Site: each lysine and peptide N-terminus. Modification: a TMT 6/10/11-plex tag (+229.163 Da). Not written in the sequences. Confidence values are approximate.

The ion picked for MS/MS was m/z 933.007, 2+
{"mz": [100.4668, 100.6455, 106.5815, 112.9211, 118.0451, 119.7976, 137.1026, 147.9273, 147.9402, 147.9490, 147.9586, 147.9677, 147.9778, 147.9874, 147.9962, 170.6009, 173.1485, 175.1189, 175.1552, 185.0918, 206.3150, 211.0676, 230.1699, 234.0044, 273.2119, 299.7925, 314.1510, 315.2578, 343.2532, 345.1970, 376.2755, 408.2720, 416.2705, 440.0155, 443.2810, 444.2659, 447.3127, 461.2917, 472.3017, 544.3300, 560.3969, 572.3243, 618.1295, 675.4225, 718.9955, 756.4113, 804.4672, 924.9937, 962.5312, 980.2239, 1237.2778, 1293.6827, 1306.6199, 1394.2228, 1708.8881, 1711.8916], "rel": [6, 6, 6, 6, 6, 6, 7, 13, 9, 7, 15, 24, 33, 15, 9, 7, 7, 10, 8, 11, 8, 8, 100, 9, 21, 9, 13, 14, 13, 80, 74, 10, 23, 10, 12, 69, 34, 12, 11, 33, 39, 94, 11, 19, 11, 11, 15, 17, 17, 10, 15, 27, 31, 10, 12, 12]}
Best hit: DVQPSFSAEDIAK [0.99]
Calculated mass: 1863.9984 Da; Bonds covered: 10 of 12; Precursor neutral mass: 1863.999 Da; Residues the ladder does not order: P4-S5, S7-A8
Fragment annotation:
int(PS): 185.0918
intact tag: 230.1699
b1: 345.1970
y1: 376.2755
a2: 416.2705
b2: 444.2659
y2: 447.3127
a3: 544.3300
y3: 560.3969
b3: 572.3243
y4: 675.4225
b5: 756.4113
y5: 804.4672
y7: 962.5312
y10: 1293.6827

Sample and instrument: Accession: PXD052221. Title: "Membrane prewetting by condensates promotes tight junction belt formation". Source species: Canis lupus familiaris. The sample: strain: MDCK-II. The digest was prepared with trypsin. What were the spectra measured on? Orbitrap Fusion Lumos.